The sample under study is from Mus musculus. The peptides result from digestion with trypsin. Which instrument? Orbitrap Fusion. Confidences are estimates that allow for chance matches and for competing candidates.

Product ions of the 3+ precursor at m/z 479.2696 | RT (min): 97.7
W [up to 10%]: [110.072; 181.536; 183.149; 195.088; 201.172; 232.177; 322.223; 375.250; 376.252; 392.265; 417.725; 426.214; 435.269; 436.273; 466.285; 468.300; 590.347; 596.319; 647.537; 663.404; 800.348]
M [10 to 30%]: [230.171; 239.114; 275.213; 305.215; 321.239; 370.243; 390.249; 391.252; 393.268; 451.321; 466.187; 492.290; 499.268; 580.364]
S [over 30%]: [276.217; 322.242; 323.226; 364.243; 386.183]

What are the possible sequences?
1) THFLPLM(ox)EK(tmtpro) (prob. 0.99)

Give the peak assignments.
451.321	y1 +K(tmtpro)
580.364	y2 +E
239.114	b2 +TH
386.183	b3 +F
499.268	b4 +L
596.319	b5 +P
663.404	y3-CH4SO
590.347	y7-H2O++
110.072	immonium H
305.215	whole tag

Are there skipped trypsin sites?
No missed cleavages.

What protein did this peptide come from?
Ryanodine receptor 2 (Ryr2, E9Q401), residues 3316 to 3324.

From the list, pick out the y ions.
y1 and y2.

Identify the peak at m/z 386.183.
It is b3 at m/z 386.183: the first 3 residues (THF), charge 1+.